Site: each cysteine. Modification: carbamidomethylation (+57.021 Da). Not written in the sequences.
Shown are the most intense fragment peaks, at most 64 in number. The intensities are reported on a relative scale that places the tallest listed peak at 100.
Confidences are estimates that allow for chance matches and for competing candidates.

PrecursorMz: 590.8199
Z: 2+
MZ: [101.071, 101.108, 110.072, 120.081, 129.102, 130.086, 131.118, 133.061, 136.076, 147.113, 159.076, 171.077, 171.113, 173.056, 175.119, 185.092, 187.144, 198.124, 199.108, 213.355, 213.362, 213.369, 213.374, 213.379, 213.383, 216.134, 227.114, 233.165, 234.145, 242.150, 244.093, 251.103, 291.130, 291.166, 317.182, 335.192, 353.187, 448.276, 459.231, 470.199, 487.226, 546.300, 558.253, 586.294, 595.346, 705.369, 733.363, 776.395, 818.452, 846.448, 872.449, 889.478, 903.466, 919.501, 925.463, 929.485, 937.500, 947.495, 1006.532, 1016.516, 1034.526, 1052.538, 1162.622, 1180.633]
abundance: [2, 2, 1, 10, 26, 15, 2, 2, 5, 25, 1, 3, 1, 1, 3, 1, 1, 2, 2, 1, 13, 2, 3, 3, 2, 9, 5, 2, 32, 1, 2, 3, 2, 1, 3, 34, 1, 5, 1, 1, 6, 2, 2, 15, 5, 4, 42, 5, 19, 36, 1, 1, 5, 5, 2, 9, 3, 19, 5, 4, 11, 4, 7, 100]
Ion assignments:
1180.633	p
733.363	b6
846.448	b7
335.192	y3
234.145	y2
129.102	y1-18
147.113	y1
947.495	b8
818.452	a7
586.294	b5
130.086	y1-17
1034.526	b9
120.081	Imm-F
216.134	y2-18
929.485	b8-18
487.226	b4
1006.532	a9
919.501	a8
595.346	y5
448.276	y4
227.114	b2-17
1016.516	b9-18
705.369	a6
317.182	y3-18
937.500	y8
101.108	Imm-K
244.093	int. NE
459.231	a4
470.199	b4-17
Best hit: SRNEVFITSK (confidence 99%)
Formula: C51H85N15O17 | Theoretical neutral mass: 1179.6248 Da | Precursor error: +0.4 ppm | Bond coverage: 7 of 9 | Neutral mass: 1179.625 Da | Residues whose order the peaks leave open: S1-R2, N3-E4

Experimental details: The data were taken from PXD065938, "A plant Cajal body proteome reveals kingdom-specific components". Sample from Nicotiana benthamiana. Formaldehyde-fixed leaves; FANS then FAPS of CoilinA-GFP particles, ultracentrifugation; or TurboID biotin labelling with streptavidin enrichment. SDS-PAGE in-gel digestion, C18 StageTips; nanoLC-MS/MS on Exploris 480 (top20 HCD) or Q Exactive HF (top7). The sample: material: leaf; extract: streptavidin-enriched biotinylated proteins; treatment: biotin labelling; method: Q Exactive HF, top7; pooled peak list. Enzyme used for proteolysis: trypsin. Charge deconvolution was applied to those fragments whose charge was readable.